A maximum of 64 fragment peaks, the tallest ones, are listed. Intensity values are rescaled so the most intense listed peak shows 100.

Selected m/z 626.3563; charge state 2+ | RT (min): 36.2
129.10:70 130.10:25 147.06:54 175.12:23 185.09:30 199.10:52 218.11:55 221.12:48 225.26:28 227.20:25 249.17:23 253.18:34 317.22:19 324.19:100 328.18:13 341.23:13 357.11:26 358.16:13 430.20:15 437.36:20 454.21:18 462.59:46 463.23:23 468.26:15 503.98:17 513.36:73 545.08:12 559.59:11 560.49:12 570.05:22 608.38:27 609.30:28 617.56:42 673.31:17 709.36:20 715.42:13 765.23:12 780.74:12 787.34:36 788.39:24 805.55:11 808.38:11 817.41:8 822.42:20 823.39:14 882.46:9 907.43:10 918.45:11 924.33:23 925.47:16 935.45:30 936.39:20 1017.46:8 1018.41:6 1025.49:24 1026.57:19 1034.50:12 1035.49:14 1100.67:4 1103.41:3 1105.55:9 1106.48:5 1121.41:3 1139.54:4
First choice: LLTHNENLVAK
Est. probability: 0.99
Mods: none
Formula: C55H94N16O17
Explained intensity: 53%
Bonds covered: 9 of 10
Measured neutral mass: 1250.698 Da
Order not shown by the fragments: E6-N7
Peak annotations: y1 = 147.06 | y2 = 218.11 | y3 = 317.22 | y4 = 430.20 | y6 = 673.31 | y7 = 787.34 | y8 = 924.33 | y8++ = 462.59 | y9 = 1025.49 | y9++ = 513.36 | y10++ = 570.05 | b2 = 227.20 | b3 = 328.18 | b7 = 822.42 | b8 = 935.45 | b8++ = 468.26 | b9 = 1034.50 | b10 = 1105.55 | y1-H2O = 129.10 | y10-NH3 = 1121.41 | b8-NH3 = 918.45 | b9-NH3 = 1017.46 | a2 = 199.10 | y8-NH3 or a8 = 907.43 | precursor-H2O++ = 617.56 | y8 isotope = 925.47 | b8 isotope = 936.39 | b9-NH3 isotope = 1018.41 | y9 isotope = 1026.57 | b10 isotope = 1106.48

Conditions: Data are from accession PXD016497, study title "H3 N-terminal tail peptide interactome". In terms of species, the sample is from Xenopus laevis. The study asks why the histone variant H3.3, and in particular its serine 31, is required for Xenopus gastrulation. Biotinylated H3.3 N-terminal tail peptides (wild type, S31A, phospho-mimic S31D) were used as baits in pull-downs from interphase or mitotic Xenopus egg extracts to identify proteins attracted or repelled by the S31 change. Sample details: material: egg extract; extract: biotinylated H3.3 N-terminal tail peptide pull-down, streptavidin beads. The digestion used trypsin. Data were collected with HCD fragmentation on Orbitrap Fusion. Low-resolution MS/MS; allow 0.5 m/z on fragment masses.